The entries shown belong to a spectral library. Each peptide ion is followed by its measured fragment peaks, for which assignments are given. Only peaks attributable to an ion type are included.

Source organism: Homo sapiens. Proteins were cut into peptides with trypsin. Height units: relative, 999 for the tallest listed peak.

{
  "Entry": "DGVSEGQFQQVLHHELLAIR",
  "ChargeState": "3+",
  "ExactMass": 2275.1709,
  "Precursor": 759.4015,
  "peak_list": [[244.126,52,"a3"],[272.120,27,"b3"],[341.143,62,"b4-18"],[359.152,23,"b4"],[470.188,52,"b5-18"],[488.200,22,"b5"],[545.223,29,"b6"],[600.864,30,"y10^2"],[655.263,25,"b7-18"],[673.282,30,"b7"],[714.448,42,"y6"],[851.506,56,"y7"],[988.568,68,"y8"],[1051.556,20,"b19^2"],[1101.647,96,"y9"],[1456.835,96,"y12"],[1603.918,103,"y13"],[1731.966,56,"y14"],[1771.964,39,"y15-17"],[1788.990,440,"y15"],[1918.023,177,"y16"],[1987.040,122,"y17-18"],[2005.057,999,"y17"],[2104.125,82,"y18"],[2276.176,148,"precursor"]]
}
How sure: confident

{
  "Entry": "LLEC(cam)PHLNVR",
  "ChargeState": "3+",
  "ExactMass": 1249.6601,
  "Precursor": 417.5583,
  "peak_list": [[319.689,268,"y5^2"],[368.215,105,"y6^2"],[388.224,173,"y3"],[448.227,46,"y7^2"],[501.313,243,"y4"],[561.308,45,"PHLNV internal"],[638.367,281,"y5"],[735.424,999,"y6"],[895.453,180,"y7"]]
}
How sure: confident

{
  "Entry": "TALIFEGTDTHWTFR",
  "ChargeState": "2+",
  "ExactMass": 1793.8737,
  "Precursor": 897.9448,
  "peak_list": [[286.173,331,"b3"],[322.184,29,"y2"],[399.257,176,"b4"],[423.232,142,"y3"],[546.333,60,"b5"],[560.763,59,"y9^2"],[609.312,115,"y4"],[625.286,36,"y10^2"],[647.378,35,"a6"],[657.357,43,"b6-18"],[675.374,39,"b6"],[746.375,27,"y5"],[833.441,28,"b8"],[847.423,171,"y6"],[888.928,22,"precursor-18^2"],[889.448,17,"precursor-17^2"],[962.453,62,"y7"],[1063.492,116,"y8"],[1120.517,338,"y9"],[1186.594,22,"b11"],[1231.551,37,"y10-18"],[1249.560,218,"y10"],[1372.637,16,"b12"],[1378.615,16,"y11-18"],[1396.631,484,"y11"],[1509.708,151,"y12"],[1622.803,107,"y13"],[1794.876,999,"precursor"]]
}
How sure: confident